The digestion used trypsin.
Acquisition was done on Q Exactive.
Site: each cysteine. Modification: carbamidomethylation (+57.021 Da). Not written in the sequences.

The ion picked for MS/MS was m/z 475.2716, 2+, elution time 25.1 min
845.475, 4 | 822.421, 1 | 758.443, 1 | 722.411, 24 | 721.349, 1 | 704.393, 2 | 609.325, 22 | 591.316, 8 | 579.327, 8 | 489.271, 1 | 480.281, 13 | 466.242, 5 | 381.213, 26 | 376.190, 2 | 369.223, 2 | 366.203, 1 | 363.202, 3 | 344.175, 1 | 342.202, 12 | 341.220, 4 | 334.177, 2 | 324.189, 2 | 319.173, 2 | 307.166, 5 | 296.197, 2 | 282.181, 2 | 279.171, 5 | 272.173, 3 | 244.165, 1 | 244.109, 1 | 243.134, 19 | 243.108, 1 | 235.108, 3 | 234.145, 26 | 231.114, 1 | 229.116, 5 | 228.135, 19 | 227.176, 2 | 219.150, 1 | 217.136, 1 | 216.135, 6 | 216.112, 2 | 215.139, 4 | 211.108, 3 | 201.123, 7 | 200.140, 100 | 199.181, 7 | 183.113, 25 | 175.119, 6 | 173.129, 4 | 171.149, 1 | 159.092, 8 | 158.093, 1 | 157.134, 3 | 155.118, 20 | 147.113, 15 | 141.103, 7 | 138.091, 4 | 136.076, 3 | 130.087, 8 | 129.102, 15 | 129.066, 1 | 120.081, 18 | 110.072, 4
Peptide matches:
  NLIEVFSK (prob. 99%)
Monoisotopic mass: 948.5280 Da; Matched intensity: 73%; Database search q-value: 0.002; Measured neutral mass: 948.529 Da; Order not shown by the fragments: N1-L2
What each peak is: 200.140 a2 | 234.145 y2 | 381.213 y3 | 722.411 y6 | 609.325 y5 | 243.134 internal IE | 228.135 b2 | 120.081 imm F | 129.102 y1-H2O | 147.113 y1 | 480.281 y4 | 342.202 internal IEV | 591.316 y5-H2O | 130.087 y1-NH3 | 201.123 internal EV-CO | 199.181 internal LI-CO | 216.135 y2-H2O | 229.116 internal EV | 341.220 b3 | 215.139 internal IE-CO | 363.202 y3-H2O | 235.108 internal FS | 211.108 b2-NH3 | 334.177 internal VFS | 376.190 internal EVF | 227.176 internal LI | 704.393 y6-H2O | 324.189 b3-NH3 | 489.271 internal IEVF | 217.136 y2-H2O isotope